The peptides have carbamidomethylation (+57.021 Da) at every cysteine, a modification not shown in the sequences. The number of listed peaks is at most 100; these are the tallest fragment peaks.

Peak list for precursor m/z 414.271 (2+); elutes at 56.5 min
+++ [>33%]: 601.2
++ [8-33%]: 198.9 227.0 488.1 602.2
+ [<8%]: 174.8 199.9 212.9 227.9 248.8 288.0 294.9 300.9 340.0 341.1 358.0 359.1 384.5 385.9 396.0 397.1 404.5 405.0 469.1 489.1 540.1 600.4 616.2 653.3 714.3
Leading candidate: LLLEAIR
Reliability: very likely, 90%
Modifications: none
Molecular formula: C38H70N10O10
Monoisotopic mass: 826.5276 Da
Intensity explained: 87%
Backbone bonds with an ion: 5 of 6
Matched peaks: a2 at 198.9 | b2 at 227.0 | y2 at 288.0 | y5(2+) at 300.9 | b3 at 340.0 | y3 at 359.1 | precursor-H2O(2+) at 405.0 | b4 at 469.1 | y4 at 488.1 | y4 M+1 at 489.1 | y5 at 601.2 | y5 M+1 at 602.2 | y6 at 714.3

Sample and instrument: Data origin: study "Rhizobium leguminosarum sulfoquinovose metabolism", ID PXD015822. The sample was sourced from Rhizobium cf. leguminosarum. Recorded for this sample: material: whole cell lysate; treatment: sulfoquinovose. The protease used was trypsin. MS instrument: LTQ Orbitrap Elite | fragmentation: CID. Low-resolution MS/MS; allow 0.5 m/z on fragment masses.